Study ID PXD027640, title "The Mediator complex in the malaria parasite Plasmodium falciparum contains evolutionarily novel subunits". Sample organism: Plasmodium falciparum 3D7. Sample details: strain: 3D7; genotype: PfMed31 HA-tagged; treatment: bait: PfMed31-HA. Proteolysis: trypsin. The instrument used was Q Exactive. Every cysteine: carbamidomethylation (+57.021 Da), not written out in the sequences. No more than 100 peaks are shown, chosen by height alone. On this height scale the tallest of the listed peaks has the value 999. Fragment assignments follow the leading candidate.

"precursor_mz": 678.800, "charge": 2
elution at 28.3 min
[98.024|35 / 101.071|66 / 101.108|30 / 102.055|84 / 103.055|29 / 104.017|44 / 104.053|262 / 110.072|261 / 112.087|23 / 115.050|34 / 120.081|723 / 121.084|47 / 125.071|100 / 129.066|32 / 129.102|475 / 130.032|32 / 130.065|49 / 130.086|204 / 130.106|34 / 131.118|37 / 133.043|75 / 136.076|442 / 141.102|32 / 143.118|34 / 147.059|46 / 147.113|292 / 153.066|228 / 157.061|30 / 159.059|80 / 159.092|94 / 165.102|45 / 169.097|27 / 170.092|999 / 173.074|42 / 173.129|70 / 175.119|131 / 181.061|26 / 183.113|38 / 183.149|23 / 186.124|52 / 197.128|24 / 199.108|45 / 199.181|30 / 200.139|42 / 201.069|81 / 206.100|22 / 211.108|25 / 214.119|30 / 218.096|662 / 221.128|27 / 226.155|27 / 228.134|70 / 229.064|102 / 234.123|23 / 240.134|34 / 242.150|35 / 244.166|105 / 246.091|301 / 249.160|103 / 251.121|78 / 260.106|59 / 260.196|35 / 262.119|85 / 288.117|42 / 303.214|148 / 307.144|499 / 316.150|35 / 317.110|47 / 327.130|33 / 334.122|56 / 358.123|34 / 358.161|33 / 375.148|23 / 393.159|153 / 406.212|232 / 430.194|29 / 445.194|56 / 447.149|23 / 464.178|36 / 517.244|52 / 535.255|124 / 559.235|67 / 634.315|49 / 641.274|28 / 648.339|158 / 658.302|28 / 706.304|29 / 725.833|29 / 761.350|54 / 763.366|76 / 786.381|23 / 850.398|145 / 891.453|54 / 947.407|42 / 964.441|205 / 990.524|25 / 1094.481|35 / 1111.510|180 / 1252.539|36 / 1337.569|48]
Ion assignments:
147.113 → y1 +K
307.144 → y2 +C
406.212 → y3 +V
535.255 → y4 +E
648.339 → y5 +L
763.366 → y6 +D
850.398 → y7 +S
964.441 → y8 +N
1111.510 → y9 +F
246.091 → b2 +NM
393.159 → b3 +F
129.102 → y1-H2O
130.086 → y1-NH3
517.244 → y4-H2O
947.407 → y8-NH3
1094.481 → y9-NH3
229.064 → b2-NH3
375.148 → b3-H2O
218.096 → a2
234.123 → internal FN-CO
260.106 → internal VC
262.119 → internal FN
316.150 → internal SDL
317.110 → internal NSD
358.161 → internal DLE
430.194 → internal NSDL
445.194 → internal SDLE
464.178 → internal FNSD
101.108 → imm(K)
102.055 → imm(E)
104.053 → imm(M)
120.081 → imm(F)
133.043 → imm(C(cam))
121.084 → imm(F) M+1
Assignment: NMFNSDLEVCK [0.99]
Elemental formula: C56H89N15O20S2; Bond coverage: 9 of 10; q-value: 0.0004; Residues the ladder does not order: N1-M2
Probably mixed in: LQYHM(ox)ANHPNDIAVVVGSITDDKR, 4+, precursor 678.09. Ions: y1 175.119, b2 242.150, y2 303.214, y5 634.315, y8 891.453, y9 990.524, b11 1337.569